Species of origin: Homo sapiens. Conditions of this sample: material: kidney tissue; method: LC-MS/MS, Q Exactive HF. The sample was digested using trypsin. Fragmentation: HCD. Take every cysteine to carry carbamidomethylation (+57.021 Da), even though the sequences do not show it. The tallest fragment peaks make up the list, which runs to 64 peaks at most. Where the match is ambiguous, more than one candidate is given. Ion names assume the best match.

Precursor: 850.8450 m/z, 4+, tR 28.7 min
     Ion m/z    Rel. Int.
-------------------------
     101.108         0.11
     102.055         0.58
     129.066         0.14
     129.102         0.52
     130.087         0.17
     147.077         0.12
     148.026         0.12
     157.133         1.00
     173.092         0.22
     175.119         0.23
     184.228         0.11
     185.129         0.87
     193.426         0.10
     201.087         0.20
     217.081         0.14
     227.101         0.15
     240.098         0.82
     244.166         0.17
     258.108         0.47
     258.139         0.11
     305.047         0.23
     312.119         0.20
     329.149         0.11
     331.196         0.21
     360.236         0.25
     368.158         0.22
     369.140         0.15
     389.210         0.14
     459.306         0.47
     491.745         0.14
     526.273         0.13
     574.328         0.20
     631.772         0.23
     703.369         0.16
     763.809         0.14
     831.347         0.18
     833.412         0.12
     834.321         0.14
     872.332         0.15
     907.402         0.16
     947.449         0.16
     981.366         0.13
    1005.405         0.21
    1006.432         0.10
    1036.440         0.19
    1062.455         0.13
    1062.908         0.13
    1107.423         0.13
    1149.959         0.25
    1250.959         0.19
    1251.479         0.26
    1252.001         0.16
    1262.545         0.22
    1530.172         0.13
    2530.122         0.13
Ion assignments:
175.12  y1
360.24  y3
459.31  y4
574.33  y5
703.37  y6
947.45  y8
1062.46  y9
1005.41  y17(2+)
1062.91  y18(2+)
1149.96  y20(2+)
1250.96  y22(2+)
834.32  y22(3+)
185.13  b2
157.13  a2
101.11  immonium K
102.06  immonium E
Best match: ALEQQEAESDSSDTEEKDDDDDDEEDVGKR selected as M+1 - strong
Calculated mass: 3398.3513 Da
Cleavages seen: 12 of 29
Source protein: Protein MAK16 homolog (MAK16, Q9BXY0)
Position in protein: 189-218
Neutral mass: 3399.351 Da (M+1 peak)